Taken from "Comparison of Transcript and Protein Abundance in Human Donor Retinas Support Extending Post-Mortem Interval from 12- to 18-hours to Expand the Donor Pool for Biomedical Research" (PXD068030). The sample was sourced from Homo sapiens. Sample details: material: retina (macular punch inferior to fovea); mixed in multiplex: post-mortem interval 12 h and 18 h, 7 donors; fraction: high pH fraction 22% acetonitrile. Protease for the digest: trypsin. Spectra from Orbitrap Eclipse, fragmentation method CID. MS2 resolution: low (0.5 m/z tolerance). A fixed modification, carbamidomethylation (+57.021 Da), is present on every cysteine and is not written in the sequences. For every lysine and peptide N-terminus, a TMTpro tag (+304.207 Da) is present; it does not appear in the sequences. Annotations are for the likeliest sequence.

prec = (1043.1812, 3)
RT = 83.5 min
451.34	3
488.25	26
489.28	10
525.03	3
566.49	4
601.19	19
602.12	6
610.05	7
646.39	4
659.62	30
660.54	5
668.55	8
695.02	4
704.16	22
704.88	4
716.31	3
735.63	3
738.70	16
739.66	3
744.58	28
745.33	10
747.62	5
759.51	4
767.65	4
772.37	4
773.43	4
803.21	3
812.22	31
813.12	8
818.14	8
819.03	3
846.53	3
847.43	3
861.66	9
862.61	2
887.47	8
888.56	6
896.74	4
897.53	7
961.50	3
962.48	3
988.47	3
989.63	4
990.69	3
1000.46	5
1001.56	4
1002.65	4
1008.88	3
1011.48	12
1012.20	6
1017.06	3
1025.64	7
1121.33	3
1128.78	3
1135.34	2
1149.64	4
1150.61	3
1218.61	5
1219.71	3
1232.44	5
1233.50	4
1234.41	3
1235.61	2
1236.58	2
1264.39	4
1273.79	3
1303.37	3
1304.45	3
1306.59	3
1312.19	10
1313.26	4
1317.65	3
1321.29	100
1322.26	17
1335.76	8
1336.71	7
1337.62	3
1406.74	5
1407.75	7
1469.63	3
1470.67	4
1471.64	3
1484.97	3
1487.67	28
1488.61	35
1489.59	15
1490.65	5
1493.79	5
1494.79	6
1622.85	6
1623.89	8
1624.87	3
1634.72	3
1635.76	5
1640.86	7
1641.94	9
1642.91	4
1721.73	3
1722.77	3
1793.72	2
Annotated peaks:
- y4+, 488.25
- y5+ +L, 601.19
- y7+ +GN, 772.37
- y8+ +D, 887.47
- y9+ +T, 988.47
- y14+, 1487.67
- y14++, 744.58
- y15+ +F, 1634.72
- y16+ +S, 1721.73
- y16++, 861.66
- b3+ +LLD, 646.39
- b4+ +L, 759.51
- b5+ +S, 846.53
- b6+ +D, 961.50
- b8+ +ST, 1149.64
- b10+ +SV, 1335.76
- b10++, 668.55
- b11+ +A, 1406.74
- b11++, 704.16
- b12+ +S, 1493.79
- b13+ +F, 1640.86
- b13-H2O+, 1622.85
- b13-H2O++, 812.22
- y4+ isotope, 489.28
- y5+ isotope, 602.12
- y8+ isotope, 888.56
- b8+ isotope, 1150.61
- b10+ isotope, 1336.71
- b12+ isotope, 1494.79
- y16+ isotope, 1722.77
Best candidate: LLDLSDSTSVASFPSADETDGNLPESR
How sure: 0.99
Close rivals: -
Modified residues: only the fixed ones
Explained intensity: 36%
Cleavages seen: 14 of 26
Observed mass: 3126.522 Da
Residues whose order the peaks leave open: L1-D3, S7-T8, S9-V10, P14-E18, G21-N22, P24-R27